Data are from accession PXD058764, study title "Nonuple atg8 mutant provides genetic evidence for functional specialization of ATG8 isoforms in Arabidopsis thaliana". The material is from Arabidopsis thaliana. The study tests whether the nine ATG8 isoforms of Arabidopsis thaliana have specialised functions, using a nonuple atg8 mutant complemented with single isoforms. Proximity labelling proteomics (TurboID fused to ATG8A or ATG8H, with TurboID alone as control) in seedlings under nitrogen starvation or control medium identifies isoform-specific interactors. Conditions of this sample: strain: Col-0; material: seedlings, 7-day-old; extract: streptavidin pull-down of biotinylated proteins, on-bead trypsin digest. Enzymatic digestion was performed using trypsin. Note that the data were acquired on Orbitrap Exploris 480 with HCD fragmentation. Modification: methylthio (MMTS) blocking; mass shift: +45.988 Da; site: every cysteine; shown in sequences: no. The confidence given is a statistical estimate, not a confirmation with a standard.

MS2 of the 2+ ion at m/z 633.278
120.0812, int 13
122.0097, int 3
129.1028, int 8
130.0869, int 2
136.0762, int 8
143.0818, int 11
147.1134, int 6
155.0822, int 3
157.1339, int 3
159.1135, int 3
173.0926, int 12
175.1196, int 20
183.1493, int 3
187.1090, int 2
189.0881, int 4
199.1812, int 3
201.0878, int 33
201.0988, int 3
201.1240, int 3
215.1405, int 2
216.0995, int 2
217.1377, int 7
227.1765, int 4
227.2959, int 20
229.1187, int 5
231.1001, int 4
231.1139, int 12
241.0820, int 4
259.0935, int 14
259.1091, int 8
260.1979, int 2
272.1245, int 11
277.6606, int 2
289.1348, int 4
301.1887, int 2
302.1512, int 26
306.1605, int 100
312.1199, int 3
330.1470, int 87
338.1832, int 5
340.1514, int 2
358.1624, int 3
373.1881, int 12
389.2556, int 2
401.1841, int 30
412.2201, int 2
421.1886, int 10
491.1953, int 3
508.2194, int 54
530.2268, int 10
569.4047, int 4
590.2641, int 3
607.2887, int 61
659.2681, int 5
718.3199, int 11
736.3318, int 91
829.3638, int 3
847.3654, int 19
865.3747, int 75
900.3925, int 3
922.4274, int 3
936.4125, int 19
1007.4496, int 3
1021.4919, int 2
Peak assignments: imm F = 120.0812, internal-AA = 143.0818, internal-VS-CO = 159.1135, internal-AE-CO = 173.0926, y1+ = 175.1196, internal-VS = 187.1090, internal-AE = 201.0878, internal-EV-CO = 201.1240, internal-EV = 229.1187, internal-EE-CO = 231.1001, a2+ = 231.1139, internal-EE-H2O = 241.0820, internal-EE = 259.0935, b2+ = 259.1091, internal-AAE = 272.1245, y2-NH3+ = 289.1348, a3+ = 302.1512, y2+ = 306.1605, b3+ = 330.1470, internal-EEV-H2O = 340.1514, internal-EEV = 358.1624, a4+ = 373.1881, b4+ = 401.1841, y3+ = 421.1886, y4-NH3+ = 491.1953, y4+ = 508.2194, b5+ = 530.2268, y5-NH3+ = 590.2641, y5+ = 607.2887, b6+ = 659.2681, y6-H2O+ = 718.3199, y6+ = 736.3318, y7-H2O+ = 847.3654, y7+ = 865.3747, y8+ = 936.4125, y9+ = 1007.4496
Suggested sequence: [Gln->pyro-Glu]-QFAAEEVSDMR
Chance of being right: 99%
Runners-up: none
PTMs: cyclisation to pyroglutamate on the N-terminus
Formula: C53H80N14O20S
Calculated mass: 1264.5394 Da
Cleavages seen: 9 of 10
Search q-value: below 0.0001
Neutral mass: 1264.541 Da